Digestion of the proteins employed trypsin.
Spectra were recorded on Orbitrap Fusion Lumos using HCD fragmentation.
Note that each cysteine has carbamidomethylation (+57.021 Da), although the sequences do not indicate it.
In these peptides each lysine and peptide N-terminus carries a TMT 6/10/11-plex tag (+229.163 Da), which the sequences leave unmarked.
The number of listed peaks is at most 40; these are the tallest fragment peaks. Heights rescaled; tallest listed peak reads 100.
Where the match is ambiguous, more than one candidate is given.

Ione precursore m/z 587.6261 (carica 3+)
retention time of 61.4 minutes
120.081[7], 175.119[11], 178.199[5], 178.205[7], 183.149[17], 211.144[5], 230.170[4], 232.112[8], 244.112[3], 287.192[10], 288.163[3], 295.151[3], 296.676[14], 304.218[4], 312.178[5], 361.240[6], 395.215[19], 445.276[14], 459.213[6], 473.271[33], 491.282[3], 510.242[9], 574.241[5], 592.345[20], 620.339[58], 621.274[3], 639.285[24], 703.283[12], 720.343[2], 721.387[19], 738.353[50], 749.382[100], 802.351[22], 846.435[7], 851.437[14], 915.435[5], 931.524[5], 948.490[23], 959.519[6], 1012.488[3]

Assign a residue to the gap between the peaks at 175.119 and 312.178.
A residue mass of 137.059, that of histidine (H), matches the observed gap of 137.059.

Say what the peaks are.
175.119 y1
312.178 y2
459.213 y3
574.241 y4
703.283 y5
802.351 y6
915.435 y7
1012.488 y8
287.192 b1
473.271 b2
620.339 b3
749.382 b4
846.435 b5
959.519 b6
295.151 y2-17
395.215 y3-64
510.242 y4-64
639.285 y5-64
738.353 y6-64
851.437 y7-64
948.490 y8-64
445.276 a2
592.345 a3
721.387 a4
931.524 a6
183.149 int(PI-28)
211.144 int(PI)
120.081 imm F
230.170 whole tag

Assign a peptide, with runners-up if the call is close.
GWFEPIVEDM(ox)HR (confidence 0.99)

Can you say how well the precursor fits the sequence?
Theory gives m/z 587.6258; the error is then +0.6 ppm.